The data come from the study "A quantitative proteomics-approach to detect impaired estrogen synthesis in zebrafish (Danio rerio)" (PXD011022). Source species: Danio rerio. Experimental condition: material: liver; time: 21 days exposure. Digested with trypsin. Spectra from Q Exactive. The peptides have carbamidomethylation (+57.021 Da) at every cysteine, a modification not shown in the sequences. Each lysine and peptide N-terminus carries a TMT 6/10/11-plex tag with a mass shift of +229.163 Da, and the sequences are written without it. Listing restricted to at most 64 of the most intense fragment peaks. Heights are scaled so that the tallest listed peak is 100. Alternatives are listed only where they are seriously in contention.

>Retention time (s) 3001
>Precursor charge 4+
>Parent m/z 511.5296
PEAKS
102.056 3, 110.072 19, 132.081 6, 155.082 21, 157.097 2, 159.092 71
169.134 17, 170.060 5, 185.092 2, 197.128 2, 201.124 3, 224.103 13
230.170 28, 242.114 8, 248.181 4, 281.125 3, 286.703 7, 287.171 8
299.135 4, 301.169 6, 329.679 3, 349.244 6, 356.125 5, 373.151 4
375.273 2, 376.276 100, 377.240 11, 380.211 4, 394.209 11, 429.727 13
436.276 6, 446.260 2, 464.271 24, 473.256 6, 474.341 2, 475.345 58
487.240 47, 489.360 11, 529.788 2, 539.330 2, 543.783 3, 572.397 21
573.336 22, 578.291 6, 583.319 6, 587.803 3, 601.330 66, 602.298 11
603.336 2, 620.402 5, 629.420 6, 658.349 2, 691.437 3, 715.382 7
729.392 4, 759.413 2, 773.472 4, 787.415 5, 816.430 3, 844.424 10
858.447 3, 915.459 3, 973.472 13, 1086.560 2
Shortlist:
#1 FSHWADLSPGSGPVK	0.99
Mass error: -4.8 ppm | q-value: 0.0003 | Species: Danio rerio | Observed mass: 2042.089 Da
Ion assignments: 110.072 -> imm H | 155.082 -> int. PG | 157.097 -> int. SP-CO | 159.092 -> imm W | 169.134 -> int. PV-CO | 185.092 -> int. SP | 197.128 -> int. PV | 201.124 -> int. LS | 224.103 -> int. SPG-H2O | 230.170 -> intact tag | 242.114 -> int. SPG | 286.703 -> y3 2+ | 299.135 -> int. PGSG | 301.169 -> b3 2+ | 349.244 -> a1 | 373.151 -> int. WAD | 376.276 -> y1 | 377.240 -> b1 | 394.209 -> b4 2+ | 429.727 -> b5 2+ | 436.276 -> a2 | 446.260 -> b2-H2O | 464.271 -> b2 | 475.345 -> y2 | 487.240 -> b6 2+ | 543.783 -> b7 2+ | 572.397 -> y3 | 573.336 -> a3 | 578.291 -> b8-H2O 2+ | 583.319 -> b3-H2O | 601.330 -> b3 | 629.420 -> y4 | 759.413 -> a4 | 773.472 -> y6 | 787.415 -> b4 | 858.447 -> b5 | 973.472 -> b6 | 1086.560 -> b7